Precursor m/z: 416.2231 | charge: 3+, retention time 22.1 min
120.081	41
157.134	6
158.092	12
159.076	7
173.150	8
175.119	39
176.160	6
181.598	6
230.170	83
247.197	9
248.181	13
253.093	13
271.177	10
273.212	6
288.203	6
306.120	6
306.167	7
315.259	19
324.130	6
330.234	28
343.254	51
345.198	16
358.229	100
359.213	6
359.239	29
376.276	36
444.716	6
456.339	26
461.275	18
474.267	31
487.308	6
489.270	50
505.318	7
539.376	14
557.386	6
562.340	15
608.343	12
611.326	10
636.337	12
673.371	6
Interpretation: (tmt)-QMFHDALR
Probability: 0.99
Molecular formula: C52[13C]4H88N15[15N]O14S
Calculated monoisotopic mass: 1245.6491 Da
Matched intensity: 65%
Bonds covered: 7 of 7
Protein's organism: Rattus norvegicus
Precursor neutral mass: 1245.647 Da
Fragment assignments:
120.08 → Imm-F
158.09 → y1-17
175.12 → y1
230.17 → whole tag
253.09 → int. HD
271.18 → y2-17
288.20 → y2
306.17 → y5^2
324.13 → int. HDA
330.23 → a1
358.23 → b1
359.24 → y3
444.72 → b5^2
461.28 → a2
474.27 → y4
489.27 → b2
608.34 → a3
611.33 → y5
636.34 → b3

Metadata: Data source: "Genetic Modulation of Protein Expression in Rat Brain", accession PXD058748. The sample analysed here came from Rattus norvegicus. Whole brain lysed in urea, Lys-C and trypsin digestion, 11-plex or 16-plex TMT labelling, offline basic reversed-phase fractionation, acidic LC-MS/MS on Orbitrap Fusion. Recorded for this sample: material: whole brain. The proteins were cleaved with trypsin. MS/MS on Orbitrap Fusion, fragmentation by HCD.